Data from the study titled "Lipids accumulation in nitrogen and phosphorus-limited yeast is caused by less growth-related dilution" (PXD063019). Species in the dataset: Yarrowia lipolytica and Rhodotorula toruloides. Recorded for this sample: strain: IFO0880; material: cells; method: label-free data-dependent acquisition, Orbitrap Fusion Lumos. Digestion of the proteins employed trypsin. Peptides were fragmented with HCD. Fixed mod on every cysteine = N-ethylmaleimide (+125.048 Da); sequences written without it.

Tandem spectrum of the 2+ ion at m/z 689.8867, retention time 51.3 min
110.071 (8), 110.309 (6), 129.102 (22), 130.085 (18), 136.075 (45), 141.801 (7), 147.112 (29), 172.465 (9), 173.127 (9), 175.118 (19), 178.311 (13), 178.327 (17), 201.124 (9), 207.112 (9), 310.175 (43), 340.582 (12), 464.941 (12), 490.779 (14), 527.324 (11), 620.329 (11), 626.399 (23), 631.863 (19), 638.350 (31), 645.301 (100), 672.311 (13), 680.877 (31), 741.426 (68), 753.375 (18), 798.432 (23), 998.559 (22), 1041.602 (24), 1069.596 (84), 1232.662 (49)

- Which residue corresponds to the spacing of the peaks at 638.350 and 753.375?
  It works out to 115.025, which fits aspartate (D) (residue mass 115.027).

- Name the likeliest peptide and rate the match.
  RGSLIVDGLSAYK, probability 99%

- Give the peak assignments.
  147.112: y1 | 310.175: y2 | 638.350: y6 | 753.375: y7 | 527.324: b5 | 626.399: b6 | 741.426: b7 | 798.432: b8 | 998.559: b10 | 1069.596: b11 | 1232.662: b12 | 129.102: y1-H2O | 130.085: y1-NH3 | 620.329: y6-H2O | 490.779: b10-H2O++ | 1041.602: a11 | 680.877: precursor-H2O++ | 173.127: int. SL-CO | 201.124: int. SL | 136.075: Y immonium

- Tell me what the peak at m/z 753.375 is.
  mz=753.375; ion=y7; description=the last 7 residues (DGLSAYK), charge 1+

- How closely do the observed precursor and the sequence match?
  Theoretical m/z 689.8881; mass error -2.0 ppm.